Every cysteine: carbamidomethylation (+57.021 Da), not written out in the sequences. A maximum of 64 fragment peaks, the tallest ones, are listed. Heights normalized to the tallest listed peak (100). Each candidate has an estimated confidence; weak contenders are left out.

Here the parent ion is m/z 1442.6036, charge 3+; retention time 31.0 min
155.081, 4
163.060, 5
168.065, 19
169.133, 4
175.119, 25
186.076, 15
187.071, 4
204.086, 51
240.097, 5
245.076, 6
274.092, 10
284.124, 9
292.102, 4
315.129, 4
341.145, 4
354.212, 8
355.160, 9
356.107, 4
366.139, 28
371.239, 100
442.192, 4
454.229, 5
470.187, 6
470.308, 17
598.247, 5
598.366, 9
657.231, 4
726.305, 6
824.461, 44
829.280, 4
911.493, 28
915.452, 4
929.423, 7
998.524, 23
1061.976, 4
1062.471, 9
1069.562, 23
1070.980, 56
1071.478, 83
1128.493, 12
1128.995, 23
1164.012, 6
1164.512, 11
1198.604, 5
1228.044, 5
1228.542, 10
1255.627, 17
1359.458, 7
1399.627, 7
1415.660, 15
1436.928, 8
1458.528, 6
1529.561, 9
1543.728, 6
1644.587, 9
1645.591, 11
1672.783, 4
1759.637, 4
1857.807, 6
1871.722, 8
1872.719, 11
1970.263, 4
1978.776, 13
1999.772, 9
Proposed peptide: [-17.0265]-QEDEQDTDYDHVADGGLQADPGEGEQQCGEASSPEQVPVR (near certain)
Theoretical neutral mass: 4324.7847 Da
Error: +1.0 ppm
Intensity explained: 77%
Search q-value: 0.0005
Fragment annotation:
155.081, 4 [int(PG)]
163.060, 5 [unassigned]
168.065, 19 [unassigned]
169.133, 4 [unassigned]
175.119, 25 [y1]
186.076, 15 [unassigned]
187.071, 4 [int(AD)]
204.086, 51 [unassigned]
240.097, 5 [unassigned]
245.076, 6 [int(ED)]
274.092, 10 [unassigned]
284.124, 9 [int(ADP)]
292.102, 4 [unassigned]
315.129, 4 [int(QAD)]
341.145, 4 [int(ADPG)]
354.212, 8 [y3-NH3]
355.160, 9 [int(PEQ)]
356.107, 4 [b3]
366.139, 28 [unassigned]
371.239, 100 [y3]
442.192, 4 [int(SPEQ)]
454.229, 5 [int(PEQV)]
470.187, 6 [int(PGEGE)]
470.308, 17 [y4]
598.247, 5 [int(PGEGEQ)]
598.366, 9 [y5]
657.231, 4 [unassigned]
726.305, 6 [unassigned]
824.461, 44 [y7]
829.280, 4 [b7]
911.493, 28 [y8]
915.452, 4 [unassigned]
929.423, 7 [y17^2+]
998.524, 23 [y9]
1061.976, 4 [y20-H2O^2+]
1062.471, 9 [y20-NH3^2+]
1069.562, 23 [y10]
1070.980, 56 [y20^2+]
1071.478, 83 [y20^2+ iso1]
1128.493, 12 [y21^2+]
1128.995, 23 [y21^2+ iso1]
1164.012, 6 [y22^2+]
1164.512, 11 [y22^2+ iso1]
1198.604, 5 [y11]
1228.044, 5 [y23^2+]
1228.542, 10 [y23^2+ iso1]
1255.627, 17 [y12]
1359.458, 7 [b11]
1399.627, 7 [unassigned]
1415.660, 15 [y13]
1436.928, 8 [parent-NH3^3+]
1458.528, 6 [b12]
1529.561, 9 [b13]
1543.728, 6 [unassigned]
1644.587, 9 [b14]
1645.591, 11 [b14 iso1]
1672.783, 4 [unassigned]
1759.637, 4 [unassigned]
1857.807, 6 [unassigned]
1871.722, 8 [b17]
1872.719, 11 [b17 iso1]
1970.263, 4 [unassigned]
1978.776, 13 [unassigned]
1999.772, 9 [b18]

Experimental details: The digest was prepared with trypsin. How were the ions fragmented? By HCD.